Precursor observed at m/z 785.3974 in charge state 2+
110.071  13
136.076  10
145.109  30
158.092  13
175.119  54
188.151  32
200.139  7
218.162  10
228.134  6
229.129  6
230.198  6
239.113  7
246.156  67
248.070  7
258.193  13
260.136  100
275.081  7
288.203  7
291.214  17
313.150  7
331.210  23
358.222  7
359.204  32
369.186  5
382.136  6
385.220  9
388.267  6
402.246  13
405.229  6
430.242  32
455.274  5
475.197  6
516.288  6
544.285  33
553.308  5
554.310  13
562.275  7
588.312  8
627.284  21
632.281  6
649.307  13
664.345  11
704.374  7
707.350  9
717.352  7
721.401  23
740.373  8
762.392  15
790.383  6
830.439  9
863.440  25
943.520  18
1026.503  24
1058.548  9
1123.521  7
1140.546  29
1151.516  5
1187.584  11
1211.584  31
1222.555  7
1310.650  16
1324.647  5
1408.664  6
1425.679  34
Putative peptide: (itraq4)-THEDILENLDAR [strong]
Mods: an iTRAQ 4-plex tag on the N-terminus | Calculated mass: 1568.7916 Da | Matched intensity: 29% | Bonds covered: 9 of 11 | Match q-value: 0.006 | Observed mass: 1568.780 Da | Order taken from the database: N8-D10
Interpreted peaks:
110.071 → imm(H)
145.109 → cleaved tag
158.092 → y1-NH3
175.119 → y1
218.162 → a1
229.129 → y2-NH3
246.156 → b1
382.136 → int. HED
588.312 → y5
627.284 → b4
717.352 → y6
740.373 → b5
830.439 → y7
943.520 → y8
1058.548 → y9
1187.584 → y10
1324.647 → b10
Likely co-fragmented peptide: (itraq4)-DVANYTLSC(cam)NLR [z=2] - y2 288.203, b2 359.204, y3 402.246, b3 430.242, b4 544.285, y4 562.275, y5 649.307, b5 707.350, y6 762.392, y7 863.440, y8 1026.503, y9 1140.546, y10 1211.584, y11 1310.650

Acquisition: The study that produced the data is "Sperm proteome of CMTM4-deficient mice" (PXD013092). The sample was sourced from Mus musculus. Sample conditions: material: sperm; itraq mix: Cmtm4 knockout and wild type. Proteolysis was carried out with trypsin. Acquired on Q Exactive.